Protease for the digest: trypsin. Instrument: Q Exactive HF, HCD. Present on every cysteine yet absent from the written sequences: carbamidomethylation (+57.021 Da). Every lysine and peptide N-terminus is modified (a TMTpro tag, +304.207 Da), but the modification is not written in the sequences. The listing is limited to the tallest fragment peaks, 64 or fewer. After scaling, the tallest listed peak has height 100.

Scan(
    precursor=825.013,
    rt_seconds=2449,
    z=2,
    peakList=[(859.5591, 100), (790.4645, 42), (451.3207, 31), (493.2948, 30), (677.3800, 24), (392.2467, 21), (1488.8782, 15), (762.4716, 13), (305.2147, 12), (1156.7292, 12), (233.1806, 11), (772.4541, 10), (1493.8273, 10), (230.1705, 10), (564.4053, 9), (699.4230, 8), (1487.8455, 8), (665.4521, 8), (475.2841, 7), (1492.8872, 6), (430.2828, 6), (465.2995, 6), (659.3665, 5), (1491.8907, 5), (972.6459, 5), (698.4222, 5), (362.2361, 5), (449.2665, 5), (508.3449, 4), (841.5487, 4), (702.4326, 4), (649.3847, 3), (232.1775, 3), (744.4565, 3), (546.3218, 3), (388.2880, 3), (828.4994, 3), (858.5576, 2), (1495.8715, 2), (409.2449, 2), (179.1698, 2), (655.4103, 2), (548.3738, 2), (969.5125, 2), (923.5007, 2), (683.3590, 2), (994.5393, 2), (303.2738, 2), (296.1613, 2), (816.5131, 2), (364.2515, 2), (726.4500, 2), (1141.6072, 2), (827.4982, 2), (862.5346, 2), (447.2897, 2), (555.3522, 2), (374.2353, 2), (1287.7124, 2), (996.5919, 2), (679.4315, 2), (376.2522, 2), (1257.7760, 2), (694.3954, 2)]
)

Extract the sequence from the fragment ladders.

The 2+ precursor at m/z 825.013 corresponds to a neutral mass of 1648.011 Da.

y ions read from the C-terminal end; the starting point is water plus a proton (19.018):
y1 451.3207: +432.3029 = K(+304.21)
y2 564.4053: +113.0846 = L/I
y3 665.4521: +101.0468 = T
y5 859.5591: +194.1070 = perhaps P + P
y6 972.6459: +113.0868 = L/I
y8 1156.7292: +184.0833 = possibly P + S
y9 1257.7760: +101.0468 = T
Last y ion to whole peptide (MH+): 391.24 = S with the terminal +304.21

The b ions, taken from the N-terminus, build up from a proton (1.007):
b1 392.2467: +391.2394 = S with the terminal +304.21
b2 493.2948: +101.0481 = T
b4 677.3800: +184.0852 = possibly P + S
b5 790.4645: +113.0845 = L/I

Result: ST<184.0852>L<194.1070>TLK, incomplete where a mass is shown. I and L are not distinguished.

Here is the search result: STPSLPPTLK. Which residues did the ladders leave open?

Gap 184.0852 -> PS (184.085)
Gap 194.1070 -> PP (194.106)
Calculated mass 1648.006 Da; observed 1648.011 Da.

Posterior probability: 0.99
Assignments: 296.1613 internal PPT; 305.2147 whole tag; 364.2515 a1; 392.2467 b1; 409.2449 internal LPPT; 430.2828 y5++; 451.3207 y1; 465.2995 a2; 475.2841 b2-H2O; 493.2948 b2; 564.4053 y2; 649.3847 a4; 659.3665 b4-H2O; 665.4521 y3; 677.3800 b4; 762.4716 a5; 772.4541 b5-H2O; 790.4645 b5; 841.5487 y5-H2O; 859.5591 y5; 972.6459 y6; 1156.7292 y8; 1257.7760 y9